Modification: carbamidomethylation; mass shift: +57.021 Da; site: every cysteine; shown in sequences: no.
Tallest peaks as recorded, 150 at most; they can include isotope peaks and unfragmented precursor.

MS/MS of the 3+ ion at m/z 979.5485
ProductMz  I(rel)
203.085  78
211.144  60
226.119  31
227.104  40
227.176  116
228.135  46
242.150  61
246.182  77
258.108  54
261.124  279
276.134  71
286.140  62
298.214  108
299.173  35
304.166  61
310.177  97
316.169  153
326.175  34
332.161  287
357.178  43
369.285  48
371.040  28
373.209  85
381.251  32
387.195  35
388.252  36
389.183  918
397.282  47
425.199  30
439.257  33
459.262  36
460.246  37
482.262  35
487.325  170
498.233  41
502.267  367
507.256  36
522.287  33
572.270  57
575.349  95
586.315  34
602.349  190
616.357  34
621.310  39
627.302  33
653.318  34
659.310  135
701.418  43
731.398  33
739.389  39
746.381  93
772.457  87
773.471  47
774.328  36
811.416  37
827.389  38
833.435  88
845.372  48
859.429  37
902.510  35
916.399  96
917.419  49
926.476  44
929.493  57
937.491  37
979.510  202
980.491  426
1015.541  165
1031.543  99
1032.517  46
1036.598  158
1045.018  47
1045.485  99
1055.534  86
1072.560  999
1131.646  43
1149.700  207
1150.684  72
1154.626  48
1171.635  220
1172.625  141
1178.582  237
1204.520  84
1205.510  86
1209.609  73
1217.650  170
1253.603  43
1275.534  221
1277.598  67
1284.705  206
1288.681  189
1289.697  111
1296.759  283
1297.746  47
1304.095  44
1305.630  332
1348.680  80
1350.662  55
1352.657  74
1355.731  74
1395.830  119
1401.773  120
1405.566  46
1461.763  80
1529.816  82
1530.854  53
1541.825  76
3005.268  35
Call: LIAVNTPDLVLFVGEALVGNEAVDQLVK [99%]
Modifications: none; Chemical formula: C134H222N32O41; Mass error: -1.1 ppm; Share of listed intensity explained: 32%; Bond coverage: 16 of 27; Species: Danio rerio; Residues the ladder does not order: N5-V10, G14-A16, N20-E21, Q25-L26, V27-K28
Ions assigned: b2 at 227.176 | y2 at 246.182 | int(GEA) at 258.108 | int(VGE) at 286.140 | b3 at 298.214 | int(FVG) at 304.166 | int(DQL) at 357.178 | a4 at 369.285 | b4 at 397.282 | y4 at 487.325 | y11(2+) at 586.315 | y5 at 602.349 | y6 at 701.418 | y7 at 772.457 | y9 at 1015.541 | b10 at 1036.598 | y10-17 at 1055.534 | y10 at 1072.560 | b11 at 1149.700 | y11 at 1171.635 | y12 at 1284.705 | b12 at 1296.759 | b13 at 1395.830 | y15 at 1541.825

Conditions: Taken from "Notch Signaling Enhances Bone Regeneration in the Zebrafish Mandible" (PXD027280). Sample origin: Danio rerio. Homogenized mandible tissue protein (200 µg) digested by FASP with LysC and trypsin, C18 desalted; nanoUPLC 180 min reversed-phase gradient on Q Exactive HF, positive ESI, Top15 data-dependent HCD. The sample: material: regenerating mandible tissue. Digest: trypsin. Acquisition was done on Q Exactive HF. The peak lists were processed by MaxQuant, which moves fragments of known charge to their 1+ m/z.